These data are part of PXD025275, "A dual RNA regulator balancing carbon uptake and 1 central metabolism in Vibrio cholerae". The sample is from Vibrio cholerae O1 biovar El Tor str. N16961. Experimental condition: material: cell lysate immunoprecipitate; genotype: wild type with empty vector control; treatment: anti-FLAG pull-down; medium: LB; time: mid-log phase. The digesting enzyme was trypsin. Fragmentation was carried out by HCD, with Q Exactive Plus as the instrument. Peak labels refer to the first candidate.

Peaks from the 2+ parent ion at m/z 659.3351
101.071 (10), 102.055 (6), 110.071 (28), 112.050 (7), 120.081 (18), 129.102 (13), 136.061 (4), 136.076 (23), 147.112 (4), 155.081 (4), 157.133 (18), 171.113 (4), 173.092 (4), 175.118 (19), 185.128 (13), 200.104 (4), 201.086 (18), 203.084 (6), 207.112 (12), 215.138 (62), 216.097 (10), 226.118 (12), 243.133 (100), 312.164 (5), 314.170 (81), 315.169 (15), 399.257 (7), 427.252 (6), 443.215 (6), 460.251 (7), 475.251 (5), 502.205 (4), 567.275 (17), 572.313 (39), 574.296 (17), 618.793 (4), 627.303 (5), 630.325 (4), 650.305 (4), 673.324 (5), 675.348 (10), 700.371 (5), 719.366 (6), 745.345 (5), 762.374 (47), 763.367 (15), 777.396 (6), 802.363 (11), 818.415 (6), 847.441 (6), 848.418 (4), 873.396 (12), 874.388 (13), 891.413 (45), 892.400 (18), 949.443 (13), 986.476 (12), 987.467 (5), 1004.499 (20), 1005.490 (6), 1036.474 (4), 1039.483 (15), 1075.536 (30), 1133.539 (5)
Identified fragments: 101.071 -> imm(Q), 102.055 -> imm(E), 157.133 -> int(AL-CO), 185.128 -> int(AL), 200.104 -> y2-H2O, 201.086 -> y2-NH3, 215.138 -> a2, 216.097 -> int(TN), 243.133 -> b2, 314.170 -> b3, 399.257 -> a4, 427.252 -> b4, 443.215 -> int(EALE), 460.251 -> y5, 574.296 -> y6, 675.348 -> y7, 745.345 -> y8-NH3, 762.374 -> y8, 873.396 -> y9-H2O, 874.388 -> y9-NH3, 891.413 -> y9, 986.476 -> y10-H2O, 987.467 -> y10-NH3, 1004.499 -> y10, 1075.536 -> y11
Peptide: IEALESTNKGGQA
Confidence: 99%
Modifications: none; Calculated mass: 1316.6572 Da; Precursor error: -1.2 ppm; Share of listed intensity explained: 59%; Bond coverage: 7 of 12; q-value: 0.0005; From protein: KfrA N-terminal DNA-binding domain-containing protein (VC_0882, Q9KTM0); Measured neutral mass: 1316.656 Da